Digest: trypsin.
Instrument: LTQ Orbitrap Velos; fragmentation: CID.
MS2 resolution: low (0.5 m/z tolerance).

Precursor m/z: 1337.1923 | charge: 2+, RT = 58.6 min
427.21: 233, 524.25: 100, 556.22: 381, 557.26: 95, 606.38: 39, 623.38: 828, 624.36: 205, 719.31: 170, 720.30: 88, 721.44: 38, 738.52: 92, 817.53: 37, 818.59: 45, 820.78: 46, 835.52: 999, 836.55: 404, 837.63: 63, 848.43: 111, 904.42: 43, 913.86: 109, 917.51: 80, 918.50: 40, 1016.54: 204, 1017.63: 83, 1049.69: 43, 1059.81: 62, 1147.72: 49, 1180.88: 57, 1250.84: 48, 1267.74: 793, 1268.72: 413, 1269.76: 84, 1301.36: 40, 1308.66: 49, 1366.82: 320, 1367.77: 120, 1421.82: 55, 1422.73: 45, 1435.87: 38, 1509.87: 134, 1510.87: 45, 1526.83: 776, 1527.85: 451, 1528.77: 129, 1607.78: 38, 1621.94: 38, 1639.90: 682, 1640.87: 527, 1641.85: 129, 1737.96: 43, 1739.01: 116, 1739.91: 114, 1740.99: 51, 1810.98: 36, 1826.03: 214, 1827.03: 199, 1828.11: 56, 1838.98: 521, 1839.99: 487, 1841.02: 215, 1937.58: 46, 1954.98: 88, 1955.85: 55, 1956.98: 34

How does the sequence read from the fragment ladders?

Precursor at m/z 1337.1923 and 2+, hence neutral mass 2672.370 Da.

From a start of water plus a proton (19.018), the y ions read from the C-terminal end:
y? 524.25: +505.23 = an unresolved gap
y? 623.38: +99.13 = V
y? 738.52: +115.14 = D
y? 835.52: +97.00 = P
y? 1267.74: +432.22 = K(+304.21)
y? 1366.82: +99.08 = V
y? 1526.83: +160.01 = C(+57.02)
y? 1639.90: +113.07 = L/I
y? 1739.01: +99.11 = V
y? 1826.03: +87.02 = S
y? 1954.98: +128.95 = E
Last y ion to MH+: 718.40 = an unresolved gap

b ladder (N-terminus first), start = proton (1.007):
b? 427.21: +426.20 = an unresolved gap
b? 556.22: +129.01 = E
b? 719.31: +163.09 = Y
b? 848.43: +129.12 = E
b? 1147.72: +299.29 = a gap, perhaps L/I + W
b? 1838.98: +691.26 = an unresolved gap

That gives [426.20]EYESVLC[+57.0215]VK[+304.2054]PDV[505.23]; these steps do not settle the rest. L is written for L/I.

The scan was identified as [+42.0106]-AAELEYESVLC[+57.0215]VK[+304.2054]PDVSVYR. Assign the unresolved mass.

The gap of 426.20 is [+42.0106]-AAEL, calculated 426.211.
The gap of 505.23 is SVYR, calculated 505.265.
The whole peptide comes to 2672.367 Da, against 2672.370 measured.

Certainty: confident, 99%
Explained peaks: 427.21 = b4 | 524.25 = y4 | 556.22 = b5 | 557.26 = b5 isotope | 606.38 = y5-NH3 | 623.38 = y5 | 624.36 = y5 isotope | 719.31 = b6 | 720.30 = b6 isotope | 738.52 = y6 | 817.53 = y7-H2O | 835.52 = y7 | 836.55 = y7 isotope | 848.43 = b7 | 913.86 = y13++ | 917.51 = b8-H2O | 918.50 = b8-H2O isotope | 1016.54 = b9-H2O | 1017.63 = b9-H2O isotope | 1059.81 = y15++ | 1147.72 = b10 | 1180.88 = y17++ | 1267.74 = y8 | 1268.72 = y8 isotope | 1366.82 = y9 | 1367.77 = y9 isotope | 1509.87 = y10-NH3 | 1510.87 = y10-NH3 isotope | 1526.83 = y10 | 1527.85 = y10 isotope | 1621.94 = y11-H2O | 1639.90 = y11 | 1640.87 = y11 isotope | 1739.01 = y12 | 1739.91 = y12 isotope | 1810.98 = a13 | 1826.03 = y13 | 1827.03 = y13 isotope | 1838.98 = b13 | 1839.99 = b13 isotope | 1954.98 = y14 | 1955.85 = y14 isotope